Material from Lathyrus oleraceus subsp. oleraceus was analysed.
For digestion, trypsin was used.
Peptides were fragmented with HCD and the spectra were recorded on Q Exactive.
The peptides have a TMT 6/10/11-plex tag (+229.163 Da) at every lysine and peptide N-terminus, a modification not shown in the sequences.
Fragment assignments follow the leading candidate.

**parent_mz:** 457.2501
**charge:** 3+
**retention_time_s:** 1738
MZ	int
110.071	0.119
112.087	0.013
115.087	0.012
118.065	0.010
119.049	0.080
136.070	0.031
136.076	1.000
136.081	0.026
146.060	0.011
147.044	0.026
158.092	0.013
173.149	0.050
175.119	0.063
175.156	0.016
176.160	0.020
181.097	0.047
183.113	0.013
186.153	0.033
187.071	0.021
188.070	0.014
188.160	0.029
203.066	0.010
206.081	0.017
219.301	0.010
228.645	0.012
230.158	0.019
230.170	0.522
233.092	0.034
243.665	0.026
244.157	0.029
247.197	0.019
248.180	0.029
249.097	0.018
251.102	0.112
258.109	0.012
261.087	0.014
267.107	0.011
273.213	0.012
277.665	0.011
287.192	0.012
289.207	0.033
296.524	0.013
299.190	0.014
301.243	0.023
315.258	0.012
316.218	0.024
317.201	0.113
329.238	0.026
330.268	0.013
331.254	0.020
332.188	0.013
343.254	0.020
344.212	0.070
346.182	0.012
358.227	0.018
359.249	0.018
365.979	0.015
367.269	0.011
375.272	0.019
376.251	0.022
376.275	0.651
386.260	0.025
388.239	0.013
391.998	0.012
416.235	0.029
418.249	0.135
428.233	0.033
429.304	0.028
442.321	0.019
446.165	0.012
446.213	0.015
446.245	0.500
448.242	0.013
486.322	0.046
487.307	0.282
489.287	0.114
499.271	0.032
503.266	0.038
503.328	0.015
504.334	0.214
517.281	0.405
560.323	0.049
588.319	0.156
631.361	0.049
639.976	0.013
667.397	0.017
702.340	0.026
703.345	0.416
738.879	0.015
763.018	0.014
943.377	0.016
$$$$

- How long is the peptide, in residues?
  The peptide has 8 residues.

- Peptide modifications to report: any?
  None.

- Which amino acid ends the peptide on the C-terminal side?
  Lysine, K.

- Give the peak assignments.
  {"376.275": "y_1", "504.334": "y_2", "667.397": "y_3", "317.201": "b_1", "446.245": "b_2", "517.281": "b_3", "588.319": "b_4", "703.345": "b_5", "359.249": "y_1-17", "486.322": "y_2-18", "487.307": "y_2-17", "244.157": "y_2-17(2+)", "428.233": "b_2-18", "499.271": "b_3-18", "289.207": "a_1", "418.249": "a_2", "489.287": "a_3", "560.323": "a_4", "187.071": "int. AD", "258.109": "int. AAD", "136.076": "imm. Y", "230.170": "intact tag"}

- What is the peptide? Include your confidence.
  SEAADYQK - high

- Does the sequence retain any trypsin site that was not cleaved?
  No missed sites.

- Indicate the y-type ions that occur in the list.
  y1, y2 and y3.

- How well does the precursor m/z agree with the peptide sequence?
  Calculated m/z: 457.2503; error: -0.5 ppm.